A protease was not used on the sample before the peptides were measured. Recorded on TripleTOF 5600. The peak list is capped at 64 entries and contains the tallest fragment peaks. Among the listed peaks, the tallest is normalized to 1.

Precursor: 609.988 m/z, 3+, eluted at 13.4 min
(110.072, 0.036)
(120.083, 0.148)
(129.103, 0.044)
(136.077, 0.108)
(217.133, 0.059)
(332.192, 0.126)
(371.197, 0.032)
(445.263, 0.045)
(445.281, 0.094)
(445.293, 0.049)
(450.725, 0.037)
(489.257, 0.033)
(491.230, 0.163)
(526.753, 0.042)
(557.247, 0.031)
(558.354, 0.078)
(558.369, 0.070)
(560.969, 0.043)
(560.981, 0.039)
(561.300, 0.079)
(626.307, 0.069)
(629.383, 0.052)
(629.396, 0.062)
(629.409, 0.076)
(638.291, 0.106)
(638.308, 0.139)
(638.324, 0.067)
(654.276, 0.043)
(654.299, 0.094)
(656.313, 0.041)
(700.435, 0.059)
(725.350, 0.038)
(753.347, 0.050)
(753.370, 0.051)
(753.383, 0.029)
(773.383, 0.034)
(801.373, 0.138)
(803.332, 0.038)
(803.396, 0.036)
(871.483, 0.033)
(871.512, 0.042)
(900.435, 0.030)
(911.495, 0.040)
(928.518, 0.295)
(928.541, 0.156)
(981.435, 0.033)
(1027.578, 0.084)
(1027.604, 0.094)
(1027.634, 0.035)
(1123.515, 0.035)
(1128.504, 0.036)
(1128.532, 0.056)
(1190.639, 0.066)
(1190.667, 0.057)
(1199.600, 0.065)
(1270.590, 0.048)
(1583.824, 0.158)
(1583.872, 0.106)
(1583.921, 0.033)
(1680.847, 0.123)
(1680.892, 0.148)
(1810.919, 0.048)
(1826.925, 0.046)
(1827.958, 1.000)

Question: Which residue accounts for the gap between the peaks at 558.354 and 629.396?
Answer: The separation is 71.042, consistent with alanine (A) at residue mass 71.037.

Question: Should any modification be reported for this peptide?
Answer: No reportable modification.

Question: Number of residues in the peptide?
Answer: The peptide has 18 residues.

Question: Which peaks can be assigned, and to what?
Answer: 332.192 is y3 +GQK | 445.281 is y4 +I | 558.354 is y5 +L | 629.396 is y6 +A | 700.435 is y7 +A | 871.512 is y9 +GN | 928.518 is y10 +G | 1027.578 is y11 +V | 1190.639 is y12 +Y | 1583.824 is y16 | 1680.892 is y17 +P | 638.308 is b6 | 801.373 is b7 +Y | 900.435 is b8 +V | 450.725 is b8++ | 1128.532 is b11 +GGN | 1270.590 is b13 +AA | 129.103 is y1-H2O | 911.495 is y10-NH3 | 217.133 is a2 | 1827.958 is p | 654.299 is int. PGAQHY | 110.072 is Imm-H | 120.083 is Imm-F | 136.077 is Imm-Y

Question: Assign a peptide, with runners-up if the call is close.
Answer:
1. FPGAQHYVGGNAALIGQK 99%

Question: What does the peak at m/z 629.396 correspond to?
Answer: It is y6 at m/z 629.396: the last 6 residues (ALIGQK), charge 1+.

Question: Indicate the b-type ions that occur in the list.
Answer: b6, b7, b8, b11 and b13.